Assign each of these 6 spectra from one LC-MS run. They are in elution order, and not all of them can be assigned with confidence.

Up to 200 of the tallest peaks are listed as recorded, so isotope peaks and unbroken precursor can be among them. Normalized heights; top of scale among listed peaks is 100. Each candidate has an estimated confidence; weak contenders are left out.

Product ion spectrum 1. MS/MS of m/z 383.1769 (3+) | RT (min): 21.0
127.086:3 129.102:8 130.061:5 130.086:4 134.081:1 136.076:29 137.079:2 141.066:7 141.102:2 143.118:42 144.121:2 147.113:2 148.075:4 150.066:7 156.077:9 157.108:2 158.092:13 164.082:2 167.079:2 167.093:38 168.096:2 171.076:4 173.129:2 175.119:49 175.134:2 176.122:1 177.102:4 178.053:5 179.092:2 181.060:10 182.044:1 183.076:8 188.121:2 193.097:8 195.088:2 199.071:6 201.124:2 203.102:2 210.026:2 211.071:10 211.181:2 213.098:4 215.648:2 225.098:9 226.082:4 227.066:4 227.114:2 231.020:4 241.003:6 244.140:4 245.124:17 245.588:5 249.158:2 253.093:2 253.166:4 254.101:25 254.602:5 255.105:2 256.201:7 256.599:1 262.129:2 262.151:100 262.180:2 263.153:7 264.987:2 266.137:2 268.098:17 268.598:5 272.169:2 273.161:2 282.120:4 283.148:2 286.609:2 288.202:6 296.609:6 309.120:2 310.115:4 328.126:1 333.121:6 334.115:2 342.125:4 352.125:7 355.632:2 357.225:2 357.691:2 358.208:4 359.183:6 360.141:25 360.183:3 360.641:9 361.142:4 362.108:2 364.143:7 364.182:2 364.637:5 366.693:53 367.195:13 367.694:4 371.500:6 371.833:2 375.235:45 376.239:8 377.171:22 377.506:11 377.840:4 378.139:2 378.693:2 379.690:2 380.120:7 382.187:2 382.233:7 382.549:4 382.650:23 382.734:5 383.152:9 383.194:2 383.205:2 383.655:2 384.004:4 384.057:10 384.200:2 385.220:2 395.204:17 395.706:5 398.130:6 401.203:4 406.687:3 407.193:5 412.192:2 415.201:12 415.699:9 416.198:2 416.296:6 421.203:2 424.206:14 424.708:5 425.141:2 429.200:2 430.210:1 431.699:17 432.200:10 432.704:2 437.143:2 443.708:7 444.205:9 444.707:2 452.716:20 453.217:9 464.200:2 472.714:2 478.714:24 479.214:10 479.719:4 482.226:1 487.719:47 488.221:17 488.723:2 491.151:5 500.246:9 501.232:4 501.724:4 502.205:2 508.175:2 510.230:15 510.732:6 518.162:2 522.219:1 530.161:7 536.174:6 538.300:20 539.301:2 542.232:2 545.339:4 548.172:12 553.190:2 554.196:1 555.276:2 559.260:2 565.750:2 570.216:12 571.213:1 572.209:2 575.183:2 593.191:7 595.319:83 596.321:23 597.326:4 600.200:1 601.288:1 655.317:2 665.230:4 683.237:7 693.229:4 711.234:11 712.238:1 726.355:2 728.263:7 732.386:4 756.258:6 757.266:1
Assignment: QDD[Carbamidomethyl]HGYISR
Match probability: 55%
Runners-up: QDDH[Carbamidomethyl]GYISR (confidence 15%); another sequence or form (confidence 30%)
The doubt is over which residue is modified.
Assignments for the leading candidate: 136.076 -> Imm-Y | 137.079 -> Imm-Y 13C | 157.108 -> y1-H2O | 158.092 -> y1-NH3 | 167.093 -> internal-HG-CO | 168.096 -> internal-HG-CO 13C | 173.129 -> internal-IS-CO | 175.119 -> y1 | 176.122 -> y1 13C | 188.121 -> y3²⁺ | 195.088 -> internal-HG | 201.124 -> internal-IS | 226.082 -> b2-H2O | 227.066 -> b2-NH3 | 244.140 -> y2-H2O | 245.124 -> y2-NH3 | 262.151 -> y2 | 263.153 -> y2 13C | 268.098 -> b4-H2O²⁺ | 268.598 -> b4-H2O²⁺ 13C | 282.120 -> internal-D[Carbamidomethyl]H-CO | 296.609 -> b5-H2O²⁺ | 310.115 -> internal-D[Carbamidomethyl]H | 357.225 -> y3-H2O | 357.691 -> y6-H2O²⁺ | 358.208 -> y3-NH3 | 366.693 -> y6²⁺ | 367.195 -> y6²⁺ 13C | 367.694 -> y6²⁺ 13C2 | 375.235 -> y3 | 376.239 -> y3 13C | 377.171 -> precursor-H2O³⁺ | 377.506 -> precursor-H2O³⁺ 13C | 377.840 -> precursor-H2O³⁺ 13C2 | 378.139 -> b6-H2O²⁺ | 398.130 -> b3-H2O | 425.141 -> internal-DD[Carbamidomethyl]H | 443.708 -> y7-H2O²⁺ | 444.205 -> y7-NH3²⁺ | 444.707 -> y7-NH3²⁺ 13C | 452.716 -> y7²⁺ | 453.217 -> y7²⁺ 13C | 510.230 -> y8²⁺ | 510.732 -> y8²⁺ 13C | 536.174 -> b4-NH3 | 538.300 -> y4 | 539.301 -> y4 13C | 593.191 -> b5-NH3 | 595.319 -> y5 | 596.321 -> y5 13C | 597.326 -> y5 13C2 | 756.258 -> b6-NH3 | 757.266 -> b6-NH3 13C

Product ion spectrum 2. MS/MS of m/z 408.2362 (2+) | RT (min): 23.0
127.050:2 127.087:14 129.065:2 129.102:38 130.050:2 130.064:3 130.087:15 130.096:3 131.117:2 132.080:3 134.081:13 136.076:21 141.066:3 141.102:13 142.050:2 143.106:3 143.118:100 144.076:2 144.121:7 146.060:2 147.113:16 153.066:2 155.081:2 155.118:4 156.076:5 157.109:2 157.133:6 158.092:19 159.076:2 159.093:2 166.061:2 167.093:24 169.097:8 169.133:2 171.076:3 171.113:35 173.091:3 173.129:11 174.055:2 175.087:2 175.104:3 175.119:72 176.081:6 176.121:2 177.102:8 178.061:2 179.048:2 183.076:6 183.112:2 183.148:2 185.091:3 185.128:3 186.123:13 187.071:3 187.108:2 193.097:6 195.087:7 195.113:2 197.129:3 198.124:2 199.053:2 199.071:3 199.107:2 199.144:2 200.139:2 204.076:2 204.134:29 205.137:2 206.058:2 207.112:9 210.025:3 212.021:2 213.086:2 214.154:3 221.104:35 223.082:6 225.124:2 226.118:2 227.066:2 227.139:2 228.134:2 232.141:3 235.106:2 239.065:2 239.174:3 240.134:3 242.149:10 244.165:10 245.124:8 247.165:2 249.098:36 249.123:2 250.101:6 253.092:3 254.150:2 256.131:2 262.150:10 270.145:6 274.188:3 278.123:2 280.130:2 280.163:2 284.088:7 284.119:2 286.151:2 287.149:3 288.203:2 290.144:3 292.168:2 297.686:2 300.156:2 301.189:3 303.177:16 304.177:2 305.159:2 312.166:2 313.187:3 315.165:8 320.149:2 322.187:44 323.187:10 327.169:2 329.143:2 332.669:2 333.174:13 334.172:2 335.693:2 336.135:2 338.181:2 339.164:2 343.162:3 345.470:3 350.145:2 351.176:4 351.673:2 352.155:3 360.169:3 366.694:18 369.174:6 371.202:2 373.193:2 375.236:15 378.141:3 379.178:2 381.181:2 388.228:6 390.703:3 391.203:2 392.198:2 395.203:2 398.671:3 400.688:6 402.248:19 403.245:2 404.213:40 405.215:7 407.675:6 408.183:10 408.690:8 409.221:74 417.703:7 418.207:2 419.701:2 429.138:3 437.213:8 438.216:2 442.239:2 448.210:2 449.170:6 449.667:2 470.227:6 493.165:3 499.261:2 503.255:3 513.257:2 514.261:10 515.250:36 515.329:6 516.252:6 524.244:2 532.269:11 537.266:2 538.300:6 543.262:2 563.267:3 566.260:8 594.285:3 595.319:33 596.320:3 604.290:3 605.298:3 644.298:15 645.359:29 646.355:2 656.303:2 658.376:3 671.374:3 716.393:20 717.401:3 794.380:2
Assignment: VALQAE[Carbamidomethyl]K
Match probability: 75%
Runners-up: another sequence or form (confidence 25%)
Assignments: 129.102 -> y1-H2O | 130.087 -> y1-NH3 | 143.118 -> a2 | 144.121 -> a2 13C | 147.113 -> y1 | 171.113 -> b2 | 313.187 -> internal-ALQ | 315.165 -> y2-H2O | 333.174 -> y2 | 404.213 -> y3 | 405.215 -> y3 13C | 514.261 -> y4-H2O | 515.250 -> y4-NH3 | 516.252 -> y4-NH3 13C | 532.269 -> y4 | 645.359 -> y5 | 716.393 -> y6 | 717.401 -> y6 13C

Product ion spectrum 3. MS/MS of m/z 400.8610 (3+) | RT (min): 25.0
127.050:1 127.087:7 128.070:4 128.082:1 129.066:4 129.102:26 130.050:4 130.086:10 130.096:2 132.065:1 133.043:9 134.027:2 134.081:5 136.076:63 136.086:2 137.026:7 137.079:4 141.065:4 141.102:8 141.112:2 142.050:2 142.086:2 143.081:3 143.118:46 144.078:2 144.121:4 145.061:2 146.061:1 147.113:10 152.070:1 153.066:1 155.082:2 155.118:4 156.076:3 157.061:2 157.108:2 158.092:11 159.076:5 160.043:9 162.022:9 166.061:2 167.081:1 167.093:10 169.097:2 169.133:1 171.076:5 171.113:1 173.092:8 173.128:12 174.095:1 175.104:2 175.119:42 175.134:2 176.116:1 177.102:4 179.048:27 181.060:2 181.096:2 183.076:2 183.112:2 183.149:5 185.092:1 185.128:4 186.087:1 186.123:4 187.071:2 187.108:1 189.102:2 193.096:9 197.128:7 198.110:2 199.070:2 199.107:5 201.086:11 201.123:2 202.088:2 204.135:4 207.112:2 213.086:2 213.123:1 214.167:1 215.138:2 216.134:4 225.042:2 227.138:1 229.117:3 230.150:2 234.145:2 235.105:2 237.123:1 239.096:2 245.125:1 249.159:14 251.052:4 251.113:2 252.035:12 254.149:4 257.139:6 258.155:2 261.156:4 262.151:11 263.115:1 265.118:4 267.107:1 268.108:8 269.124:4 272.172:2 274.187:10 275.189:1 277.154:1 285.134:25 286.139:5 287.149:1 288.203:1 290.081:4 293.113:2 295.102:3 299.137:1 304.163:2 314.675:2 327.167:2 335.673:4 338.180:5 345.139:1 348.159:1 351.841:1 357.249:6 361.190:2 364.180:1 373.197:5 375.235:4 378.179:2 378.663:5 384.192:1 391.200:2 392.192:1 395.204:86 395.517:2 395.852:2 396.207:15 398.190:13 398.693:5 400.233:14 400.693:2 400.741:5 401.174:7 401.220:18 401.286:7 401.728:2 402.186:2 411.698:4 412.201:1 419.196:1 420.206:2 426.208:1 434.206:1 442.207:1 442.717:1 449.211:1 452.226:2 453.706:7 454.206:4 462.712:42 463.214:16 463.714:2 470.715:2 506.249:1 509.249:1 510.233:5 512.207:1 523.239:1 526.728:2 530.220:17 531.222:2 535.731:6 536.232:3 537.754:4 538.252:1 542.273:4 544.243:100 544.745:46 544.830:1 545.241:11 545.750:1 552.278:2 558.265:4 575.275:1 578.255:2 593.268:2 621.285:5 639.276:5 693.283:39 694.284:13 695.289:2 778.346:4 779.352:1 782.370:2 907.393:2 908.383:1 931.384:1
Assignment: LYERED[Carbamidomethyl]YR
Match probability: 40%
Runners-up: LYERE[Carbamidomethyl]DYR (confidence 5%); another sequence or form (confidence 55%)
The doubt is over which residue is modified.
Assignments for the leading candidate: 136.076 -> Imm-Y | 137.079 -> Imm-Y 13C | 157.108 -> y1-H2O | 158.092 -> y1-NH3 | 175.119 -> y1 | 249.159 -> a2 | 277.154 -> b2 | 338.180 -> y2 | 398.190 -> y5²⁺ | 398.693 -> y5²⁺ 13C | 449.211 -> internal-YER | 453.706 -> y6-H2O²⁺ | 454.206 -> y6-H2O²⁺ 13C | 462.712 -> y6²⁺ | 463.214 -> y6²⁺ 13C | 463.714 -> y6²⁺ 13C2 | 510.233 -> y3 | 535.731 -> y7-NH3²⁺ | 536.232 -> y7-NH3²⁺ 13C | 544.243 -> y7²⁺ | 544.745 -> y7²⁺ 13C | 578.255 -> internal-YERE | 639.276 -> y4 | 778.346 -> y5-NH3 | 779.352 -> y5-NH3 13C | 907.393 -> y6-NH3

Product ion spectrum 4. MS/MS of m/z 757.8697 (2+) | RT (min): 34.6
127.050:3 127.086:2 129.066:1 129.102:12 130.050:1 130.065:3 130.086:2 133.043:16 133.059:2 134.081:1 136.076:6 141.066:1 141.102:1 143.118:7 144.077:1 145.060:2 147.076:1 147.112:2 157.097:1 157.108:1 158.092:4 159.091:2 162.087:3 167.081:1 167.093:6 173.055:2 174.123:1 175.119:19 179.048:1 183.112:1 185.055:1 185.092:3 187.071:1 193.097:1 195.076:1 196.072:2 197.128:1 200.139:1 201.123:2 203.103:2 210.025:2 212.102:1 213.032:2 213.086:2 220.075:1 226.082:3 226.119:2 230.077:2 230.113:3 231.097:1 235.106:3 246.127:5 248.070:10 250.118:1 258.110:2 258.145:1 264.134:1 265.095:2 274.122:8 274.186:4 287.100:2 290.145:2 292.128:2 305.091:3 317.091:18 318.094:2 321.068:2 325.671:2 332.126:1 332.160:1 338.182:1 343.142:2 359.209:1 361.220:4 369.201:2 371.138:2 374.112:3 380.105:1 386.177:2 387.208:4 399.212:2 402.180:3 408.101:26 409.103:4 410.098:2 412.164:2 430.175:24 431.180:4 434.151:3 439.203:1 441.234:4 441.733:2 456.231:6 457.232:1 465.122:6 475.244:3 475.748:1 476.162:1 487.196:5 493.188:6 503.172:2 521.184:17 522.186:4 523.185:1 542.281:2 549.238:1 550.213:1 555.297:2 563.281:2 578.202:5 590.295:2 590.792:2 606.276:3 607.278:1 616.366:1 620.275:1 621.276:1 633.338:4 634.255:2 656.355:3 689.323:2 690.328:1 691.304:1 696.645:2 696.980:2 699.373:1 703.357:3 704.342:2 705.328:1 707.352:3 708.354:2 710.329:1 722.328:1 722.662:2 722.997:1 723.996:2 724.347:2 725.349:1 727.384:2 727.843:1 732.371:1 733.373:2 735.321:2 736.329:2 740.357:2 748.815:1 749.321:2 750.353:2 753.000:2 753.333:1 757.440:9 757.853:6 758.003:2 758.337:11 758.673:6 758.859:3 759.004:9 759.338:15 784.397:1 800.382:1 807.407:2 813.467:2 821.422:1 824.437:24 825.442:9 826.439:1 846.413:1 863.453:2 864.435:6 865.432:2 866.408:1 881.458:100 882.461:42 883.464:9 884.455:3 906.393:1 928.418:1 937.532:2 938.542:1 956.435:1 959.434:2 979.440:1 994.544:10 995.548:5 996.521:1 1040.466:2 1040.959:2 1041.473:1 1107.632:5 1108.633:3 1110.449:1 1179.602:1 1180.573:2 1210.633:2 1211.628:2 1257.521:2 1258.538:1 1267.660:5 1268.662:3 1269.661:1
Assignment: SC[Carbamidomethyl]C[Carbamidomethyl]LIPQTVSH[Carbamidomethyl]R
Match probability: 90%
Molecular formula: C61H103N21O20S2
Stretches of unproven order: S1-C2, P6-T8
Assignments: 133.043 -> Imm-C(cam) | 157.108 -> y1-H2O | 158.092 -> y1-NH3 | 175.119 -> y1 | 183.112 -> internal-TV-H2O | 201.123 -> internal-TV | 212.102 -> internal-QT-H2O | 220.075 -> a2 | 226.119 -> internal-PQ | 230.113 -> internal-QT | 246.127 -> internal-C[Carbamidomethyl]L-CO | 248.070 -> b2 | 274.122 -> internal-C[Carbamidomethyl]L | 321.068 -> internal-C[Carbamidomethyl]C[Carbamidomethyl] | 369.201 -> y2 | 380.105 -> a3 | 387.208 -> internal-C[Carbamidomethyl]LI | 408.101 -> b3 | 409.103 -> b3 13C | 434.151 -> internal-C[Carbamidomethyl]C[Carbamidomethyl]L | 439.203 -> y3-NH3 | 441.234 -> y7²⁺ | 441.733 -> y7²⁺ 13C | 456.231 -> y3 | 457.232 -> y3 13C | 493.188 -> a4 | 503.172 -> b4-H2O | 521.184 -> b4 | 522.186 -> b4 13C | 523.185 -> b4 13C2 | 555.297 -> y4 | 707.352 -> internal-PQTVSH[Carbamidomethyl] | 708.354 -> internal-PQTVSH[Carbamidomethyl] 13C | 863.453 -> y7-H2O | 864.435 -> y7-NH3 | 865.432 -> y7-NH3 13C | 881.458 -> y7 | 882.461 -> y7 13C | 883.464 -> y7 13C2 | 994.544 -> y8 | 995.548 -> y8 13C | 1107.632 -> y9 | 1108.633 -> y9 13C | 1267.660 -> y10 | 1268.662 -> y10 13C | 1269.661 -> y10 13C2

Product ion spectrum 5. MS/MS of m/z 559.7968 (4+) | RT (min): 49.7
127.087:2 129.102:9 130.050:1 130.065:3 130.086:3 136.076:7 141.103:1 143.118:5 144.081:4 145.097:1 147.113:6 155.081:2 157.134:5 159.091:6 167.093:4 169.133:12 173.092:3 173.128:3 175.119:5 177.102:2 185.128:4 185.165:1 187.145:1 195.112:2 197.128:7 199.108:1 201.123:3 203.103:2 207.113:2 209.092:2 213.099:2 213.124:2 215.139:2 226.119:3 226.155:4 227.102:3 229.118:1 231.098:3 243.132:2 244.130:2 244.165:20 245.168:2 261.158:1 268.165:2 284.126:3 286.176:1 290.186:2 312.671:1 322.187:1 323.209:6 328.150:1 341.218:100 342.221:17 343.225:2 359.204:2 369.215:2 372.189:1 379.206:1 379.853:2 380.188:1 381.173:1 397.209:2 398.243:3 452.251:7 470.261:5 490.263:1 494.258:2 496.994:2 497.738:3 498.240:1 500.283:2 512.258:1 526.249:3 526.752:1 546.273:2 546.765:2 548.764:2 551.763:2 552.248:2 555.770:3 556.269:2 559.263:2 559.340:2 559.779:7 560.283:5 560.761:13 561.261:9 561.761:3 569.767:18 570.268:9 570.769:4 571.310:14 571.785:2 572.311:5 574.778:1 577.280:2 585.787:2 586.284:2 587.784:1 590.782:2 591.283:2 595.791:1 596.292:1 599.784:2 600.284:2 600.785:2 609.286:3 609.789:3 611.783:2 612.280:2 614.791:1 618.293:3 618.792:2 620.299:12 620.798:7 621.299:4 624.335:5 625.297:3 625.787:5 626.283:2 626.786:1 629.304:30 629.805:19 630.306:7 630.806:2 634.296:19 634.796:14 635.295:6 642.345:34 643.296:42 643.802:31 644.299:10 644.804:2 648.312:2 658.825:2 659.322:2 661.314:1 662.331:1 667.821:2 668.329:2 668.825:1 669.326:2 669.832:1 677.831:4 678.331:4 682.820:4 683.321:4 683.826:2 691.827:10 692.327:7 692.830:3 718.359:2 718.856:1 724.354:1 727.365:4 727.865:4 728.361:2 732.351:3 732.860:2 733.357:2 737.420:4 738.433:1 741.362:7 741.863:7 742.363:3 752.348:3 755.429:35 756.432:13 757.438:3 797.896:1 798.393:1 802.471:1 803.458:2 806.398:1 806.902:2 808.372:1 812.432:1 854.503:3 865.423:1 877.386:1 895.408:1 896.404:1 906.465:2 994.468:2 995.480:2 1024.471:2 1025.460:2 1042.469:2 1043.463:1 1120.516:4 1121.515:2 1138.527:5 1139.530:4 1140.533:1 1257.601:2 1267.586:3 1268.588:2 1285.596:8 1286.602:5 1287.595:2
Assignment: DKQWH[Carbamidomethyl]LEGSFPVLATEPPK
Match probability: 65%
Runners-up: another sequence or form (confidence 35%)
Assignments: 129.102 -> y1-H2O | 130.086 -> y1-NH3 | 145.097 -> internal-AT-CO | 147.113 -> y1 | 155.081 -> internal-AT-H2O | 157.134 -> internal-LA-CO | 159.091 -> Imm-W | 169.133 -> internal-PV-CO | 173.092 -> internal-AT | 185.128 -> internal-LA | 195.112 -> internal-PP | 197.128 -> internal-PV | 203.103 -> internal-TE-CO | 215.139 -> internal-LE-CO | 226.119 -> b2-H2O | 226.155 -> y2-H2O | 227.102 -> b2-NH3 | 231.098 -> internal-TE | 243.132 -> internal-LE | 244.130 -> b2 | 244.165 -> y2 | 245.168 -> y2 13C | 268.165 -> internal-LAT-H2O | 286.176 -> internal-LAT | 312.671 -> y6-H2O²⁺ | 323.209 -> y3-H2O | 328.150 -> internal-TEP | 341.218 -> y3 | 342.221 -> y3 13C | 343.225 -> y3 13C2 | 369.215 -> y7-H2O²⁺ | 372.189 -> b3 | 452.251 -> y4-H2O | 470.261 -> y4 | 497.738 -> b7²⁺ | 498.240 -> b7²⁺ 13C | 526.249 -> b8²⁺ | 526.752 -> b8²⁺ 13C | 569.767 -> b9²⁺ | 570.268 -> b9²⁺ 13C | 570.769 -> b9²⁺ 13C2 | 571.310 -> y5 | 572.311 -> y5 13C | 624.335 -> y6-H2O | 634.296 -> b10-H2O²⁺ | 634.796 -> b10-H2O²⁺ 13C | 635.295 -> b10-H2O²⁺ 13C2 | 642.345 -> y6 | 643.296 -> b10²⁺ | 643.802 -> b10²⁺ 13C | 644.299 -> b10²⁺ 13C2 | 644.804 -> b10²⁺ 13C3 | 682.820 -> b11-H2O²⁺ | 683.321 -> b11-H2O²⁺ 13C | 683.826 -> b11-H2O²⁺ 13C2 | 691.827 -> b11²⁺ | 692.327 -> b11²⁺ 13C | 692.830 -> b11²⁺ 13C2 | 724.354 -> a5 | 732.351 -> b12-H2O²⁺ | 737.420 -> y7-H2O | 741.362 -> b12²⁺ | 741.863 -> b12²⁺ 13C | 742.363 -> b12²⁺ 13C2 | 752.348 -> b5 | 755.429 -> y7 | 756.432 -> y7 13C | 757.438 -> y7 13C2 | 797.896 -> b13²⁺ | 798.393 -> b13²⁺ 13C | 854.503 -> y8 | 865.423 -> b6 | 994.468 -> b7 | 995.480 -> b7 13C | 1120.516 -> b9-H2O | 1121.515 -> b9-H2O 13C | 1138.527 -> b9 | 1139.530 -> b9 13C | 1140.533 -> b9 13C2 | 1257.601 -> a10 | 1267.586 -> b10-H2O | 1268.588 -> b10-H2O 13C | 1285.596 -> b10 | 1286.602 -> b10 13C | 1287.595 -> b10 13C2

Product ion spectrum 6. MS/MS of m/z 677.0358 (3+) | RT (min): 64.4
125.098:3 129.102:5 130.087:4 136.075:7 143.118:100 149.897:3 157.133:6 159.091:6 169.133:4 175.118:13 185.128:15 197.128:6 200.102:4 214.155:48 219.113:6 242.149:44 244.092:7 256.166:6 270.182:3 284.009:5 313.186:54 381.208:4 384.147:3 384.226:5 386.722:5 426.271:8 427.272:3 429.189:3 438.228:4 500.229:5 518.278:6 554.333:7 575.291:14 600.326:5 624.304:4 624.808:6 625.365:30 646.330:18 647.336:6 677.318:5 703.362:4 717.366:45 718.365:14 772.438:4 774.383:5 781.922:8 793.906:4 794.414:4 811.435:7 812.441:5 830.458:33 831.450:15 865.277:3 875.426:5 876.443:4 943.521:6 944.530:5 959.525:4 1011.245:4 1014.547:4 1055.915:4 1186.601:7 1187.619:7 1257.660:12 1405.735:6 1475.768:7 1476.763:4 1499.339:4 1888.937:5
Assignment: [Carbamidomethyl]-IAALQAFADQLIAAGHYAK
Match probability: 70%
Runners-up: another sequence or form (confidence 30%)
Assignments: 129.102 -> y1-H2O | 130.087 -> y1-NH3 | 136.075 -> Imm-Y | 143.118 -> a1 | 157.133 -> internal-AL-CO | 185.128 -> internal-AL | 200.102 -> internal-QA | 214.155 -> a2 | 219.113 -> internal-AF | 242.149 -> b2 | 244.092 -> internal-DQ | 256.166 -> internal-AAL | 313.186 -> b3 | 381.208 -> y3 | 384.226 -> internal-AALQ | 426.271 -> b4 | 427.272 -> b4 13C | 429.189 -> internal-AGHY | 518.278 -> y4 | 554.333 -> b5 | 575.291 -> y5 | 625.365 -> b6 | 646.330 -> y6 | 647.336 -> y6 13C | 717.366 -> y7 | 718.365 -> y7 13C | 772.438 -> b7 | 793.906 -> y15-NH3²⁺ | 794.414 -> y15-NH3²⁺ 13C | 830.458 -> y8 | 943.521 -> y9 | 944.530 -> y9 13C | 1186.601 -> y11 | 1257.660 -> y12 | 1475.768 -> y14 | 1476.763 -> y14 13C

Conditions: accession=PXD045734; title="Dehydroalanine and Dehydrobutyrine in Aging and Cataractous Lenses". Sample from Homo sapiens. The sample: material: lens fiber cells; extract: urea-insoluble fraction; lens region: outer nucleus. Peptides were produced with trypsin as the protease. Precursors were fragmented using HCD; instrument: Q Exactive.